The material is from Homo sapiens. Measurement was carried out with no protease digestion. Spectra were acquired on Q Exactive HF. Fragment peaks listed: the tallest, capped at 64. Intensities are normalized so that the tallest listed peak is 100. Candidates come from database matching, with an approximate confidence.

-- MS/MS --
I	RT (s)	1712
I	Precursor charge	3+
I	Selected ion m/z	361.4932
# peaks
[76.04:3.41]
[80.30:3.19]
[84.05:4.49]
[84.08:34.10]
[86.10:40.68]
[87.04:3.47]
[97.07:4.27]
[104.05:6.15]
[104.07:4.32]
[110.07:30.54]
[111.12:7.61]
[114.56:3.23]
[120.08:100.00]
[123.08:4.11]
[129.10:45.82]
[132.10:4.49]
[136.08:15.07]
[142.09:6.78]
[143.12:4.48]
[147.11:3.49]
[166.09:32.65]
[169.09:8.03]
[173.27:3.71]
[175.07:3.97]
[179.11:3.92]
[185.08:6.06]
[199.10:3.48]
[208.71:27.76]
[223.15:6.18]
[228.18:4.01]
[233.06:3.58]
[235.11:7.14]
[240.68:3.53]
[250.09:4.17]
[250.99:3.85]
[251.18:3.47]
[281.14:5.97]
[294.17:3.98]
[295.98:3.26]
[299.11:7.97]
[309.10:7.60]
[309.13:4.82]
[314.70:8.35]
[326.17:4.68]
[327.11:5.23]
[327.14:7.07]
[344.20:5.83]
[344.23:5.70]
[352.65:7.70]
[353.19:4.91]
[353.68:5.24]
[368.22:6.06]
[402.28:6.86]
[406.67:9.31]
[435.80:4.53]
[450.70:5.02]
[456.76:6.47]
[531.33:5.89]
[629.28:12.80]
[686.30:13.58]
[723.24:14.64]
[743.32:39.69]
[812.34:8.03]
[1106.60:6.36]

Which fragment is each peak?
y1 +F	166.09
b2 +HR	294.17
b5 +YGD	629.28
b6 +G	686.30
b7 +G	743.32
b8-H2O	812.34
b8-H2O^2	406.67
immonium H	110.07
immonium F	120.08
immonium Y	136.08

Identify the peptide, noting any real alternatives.
1) HRYGDGGSSF	0.99

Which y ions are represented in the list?
y1.

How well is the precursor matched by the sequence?
That is an error of 0.0 ppm, since the calculated m/z is 361.4932.

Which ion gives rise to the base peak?
Identity of m/z 120.08: immonium F - the immonium ion of phenylalanine.